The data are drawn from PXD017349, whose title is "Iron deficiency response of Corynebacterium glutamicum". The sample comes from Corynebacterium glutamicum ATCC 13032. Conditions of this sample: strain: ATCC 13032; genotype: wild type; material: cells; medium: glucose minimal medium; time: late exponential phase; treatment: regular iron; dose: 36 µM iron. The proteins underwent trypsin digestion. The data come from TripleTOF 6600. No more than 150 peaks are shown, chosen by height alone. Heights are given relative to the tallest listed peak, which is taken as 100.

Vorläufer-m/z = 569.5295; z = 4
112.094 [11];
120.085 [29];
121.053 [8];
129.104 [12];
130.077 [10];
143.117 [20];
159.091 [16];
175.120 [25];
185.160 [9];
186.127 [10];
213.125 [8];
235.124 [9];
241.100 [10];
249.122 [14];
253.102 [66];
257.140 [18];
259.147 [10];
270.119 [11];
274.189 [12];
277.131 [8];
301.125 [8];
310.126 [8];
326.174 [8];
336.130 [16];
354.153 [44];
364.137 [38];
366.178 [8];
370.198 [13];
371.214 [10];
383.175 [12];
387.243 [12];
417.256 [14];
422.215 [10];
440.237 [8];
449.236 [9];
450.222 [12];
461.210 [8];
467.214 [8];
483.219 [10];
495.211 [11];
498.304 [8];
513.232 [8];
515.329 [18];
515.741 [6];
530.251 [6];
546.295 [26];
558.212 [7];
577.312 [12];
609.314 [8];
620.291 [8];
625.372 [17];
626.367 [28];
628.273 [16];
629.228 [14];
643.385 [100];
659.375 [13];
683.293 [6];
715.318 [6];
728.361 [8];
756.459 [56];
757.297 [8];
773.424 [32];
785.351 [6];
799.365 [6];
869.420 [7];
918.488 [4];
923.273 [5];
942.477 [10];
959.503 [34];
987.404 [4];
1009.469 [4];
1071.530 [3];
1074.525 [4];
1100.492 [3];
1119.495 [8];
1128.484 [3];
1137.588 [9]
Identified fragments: 175.120 y1 +R, 417.256 y3 +KN, 546.295 y4 +E, 659.375 y5 +I, 773.424 y6 +N, 959.503 y7 +W, 942.477 y7-NH3, 143.117 a2, 159.091 immonium W
Hits:
1) AVKGPDDDEEFLWNIEKNR, 90%
Mods: none; Monoisotopic mass: 2274.0917 Da; Matched intensity: 17%; Backbone bonds with an ion: 6 of 18; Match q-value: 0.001; Protein match: Uncharacterized protein (Cgl0446, Q8NT64); Residues: 40-58; Neutral mass: 2274.089 Da